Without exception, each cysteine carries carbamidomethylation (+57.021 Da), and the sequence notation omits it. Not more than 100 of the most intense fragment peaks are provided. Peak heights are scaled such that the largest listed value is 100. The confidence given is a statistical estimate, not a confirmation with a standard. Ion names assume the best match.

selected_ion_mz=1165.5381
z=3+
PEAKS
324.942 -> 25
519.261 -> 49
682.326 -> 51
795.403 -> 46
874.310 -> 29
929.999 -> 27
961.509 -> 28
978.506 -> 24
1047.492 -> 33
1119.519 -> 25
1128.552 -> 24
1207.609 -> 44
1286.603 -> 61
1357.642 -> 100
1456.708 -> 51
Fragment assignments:
m/z 1357.642: y11
m/z 1286.603: y10
m/z 682.326: y5
m/z 1456.708: y12
m/z 519.261: y4
m/z 795.403: y6
m/z 1047.492: b9-H2O
m/z 1119.519: b10-NH3
First choice: YNLNFQN[+0.9840]AVAACQEQDAVVASFEQLYGEWK picked at isotope +1 (confidence 25%); alternatively YN[+0.9840]LNFQNAVAACQEQDAVVASFEQLYGEWK picked at isotope +1 (confidence 25%); alternatively none of these (confidence 50%)
Neutral mass: 3493.592 Da (M+1 peak)

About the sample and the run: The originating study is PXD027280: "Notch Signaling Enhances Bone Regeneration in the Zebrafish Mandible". Derived from Danio rerio. Homogenized mandible tissue protein (200 µg) digested by FASP with LysC and trypsin, C18 desalted; nanoUPLC 180 min reversed-phase gradient on Q Exactive HF, positive ESI, Top15 data-dependent HCD. Conditions of this sample: material: regenerating mandible tissue. Digestion enzyme: trypsin. MS used: Q Exactive HF. Fragment peaks have been charge-reduced to 1+ wherever their charge could be determined.